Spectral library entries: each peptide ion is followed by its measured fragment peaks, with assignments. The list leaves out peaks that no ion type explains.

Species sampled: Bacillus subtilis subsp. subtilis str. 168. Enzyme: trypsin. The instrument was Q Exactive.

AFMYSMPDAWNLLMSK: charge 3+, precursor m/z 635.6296
104.053 <36>(imm(M)) 120.081 <100>(imm(F)) 129.103 <20>(y1-H2O) 130.086 <8>(y1-NH3) 136.076 <24>(imm(Y)) 147.113 <17>(y1)
159.092 <67>(imm(W)) 185.092 <6>(internal PD-CO) 191.118 <68>(a2) 213.087 <30>(internal PD) 216.134 <5>(y2-H2O) 219.113 <45>(b2)
228.134 <6>(internal NL) 233.093 <6>(internal YS-H2O) 234.145 <33>(y2) 251.101 <6>(internal YS) 267.116 <19>(internal MY-CO) 284.127 <16>(internal PDA)
295.111 <9>(internal MY) 341.220 <10>(internal NLL) 350.154 <11>(b3) 364.133 <18>(internal MYS-H2O) 365.185 <24>(y3) 382.145 <18>(internal MYS)
478.269 <23>(y4) 591.356 <10>(y5) 697.332 <6>(internal PDAWNL) 705.396 <30>(y6) 891.478 <13>(y7) 962.501 <8>(y8)
1077.529 <5>(y9) 1174.597 <11>(y10)
Assignment confidence: high, 99%

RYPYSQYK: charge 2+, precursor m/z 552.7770
101.071 <11>(imm(Q)) 129.102 <79>(y1-H2O) 130.086 <42>(y1-NH3) 136.076 <100>(imm(Y)) 147.113 <73>(y1) 310.176 <26>(y2)
320.171 <9>(b2) 580.286 <19>(b4) 649.314 <5>(b5-H2O) 667.318 <14>(b5) 767.383 <10>(a6) 795.375 <54>(b6)
930.439 <18>(y7-H2O) 958.437 <13>(b7)
Assignment confidence: high, 99%

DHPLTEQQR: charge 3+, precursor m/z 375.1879
101.072 <6>(imm(Q)) 102.056 <27>(imm(E)) 110.072 <13>(imm(H)) 158.093 <16>(y1-NH3) 175.119 <47>(y1) 225.099 <10>(a2)
253.093 <100>(b2) 286.153 <13>(y2-NH3) 303.178 <30>(y2) 350.145 <21>(b3) 413.229 <7>(y3-H2O) 414.209 <21>(y3-NH3)
431.236 <52>(y3) 435.234 <11>(a4) 463.230 <16>(b4) 542.266 <18>(y4-H2O) 546.269 <11>(b5-H2O) 560.280 <13>(y4)
564.278 <8>(b5)
Assignment confidence: high, 99%

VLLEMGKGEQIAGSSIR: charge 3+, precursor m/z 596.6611
101.072 <22>(imm(Q)) 102.056 <14>(imm(E)) 129.066 <9>(internal AG) 159.077 <17>(internal GE-CO) 173.129 <31>(internal SI-CO) 175.119 <43>(y1)
185.165 <100>(a2) 186.124 <30>(internal GK) 187.072 <8>(internal GE) 201.124 <33>(internal SI) 213.160 <62>(b2) 215.139 <34>(internal LE-CO)
243.135 <26>(internal LE) 375.236 <7>(y3) 519.290 <38>(y5) 590.327 <48>(y6) 601.831 <12>(y12^2+) 831.469 <16>(y8)
1017.534 <60>(y10) 1145.629 <15>(y11) 1333.693 <28>(y13) 1444.727 <13>(y14-H2O) 1462.737 <11>(y14) 1575.823 <43>(y15)
Assignment confidence: high, 99%